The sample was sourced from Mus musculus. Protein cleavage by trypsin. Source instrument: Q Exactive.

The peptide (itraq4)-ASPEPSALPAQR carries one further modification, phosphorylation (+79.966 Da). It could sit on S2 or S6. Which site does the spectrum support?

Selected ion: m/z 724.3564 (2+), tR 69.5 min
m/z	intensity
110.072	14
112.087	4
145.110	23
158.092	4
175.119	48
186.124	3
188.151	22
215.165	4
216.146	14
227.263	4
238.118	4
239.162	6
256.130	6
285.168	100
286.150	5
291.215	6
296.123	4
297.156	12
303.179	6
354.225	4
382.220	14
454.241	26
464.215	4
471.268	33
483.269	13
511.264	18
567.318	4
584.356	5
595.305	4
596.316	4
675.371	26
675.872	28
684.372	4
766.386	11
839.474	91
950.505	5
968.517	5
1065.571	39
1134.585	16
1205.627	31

Site: S2. Peptide: (itraq4)-AS(ph)PEPSALPAQR. On the basis of y8 at 839.474, y9 at 968.517 and y10 at 1065.571, the site that fits is S2, not S6.

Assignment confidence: very strong
Marked peaks: 112.087 immonium R-NH3, 145.110 intact tag, 158.092 y1-NH3, 175.119 y1, 188.151 a1, 216.146 b1, 238.118 internal PSA-H2O, 256.130 internal PSA, 285.168 b2-H3PO4, 286.150 y2-NH3, 297.156 internal PAQ, 303.179 y2, 382.220 b3-H3PO4, 454.241 y4-NH3, 471.268 y4, 511.264 b4-H3PO4, 584.356 y5, 595.305 internal PEPSAL, 675.371 precursor-H3PO4++, 675.872 precursor-H3PO4++ iso1, 766.386 b7-H3PO4, 839.474 y8, 950.505 y9-H2O, 968.517 y9, 1065.571 y10, 1134.585 y11-H3PO4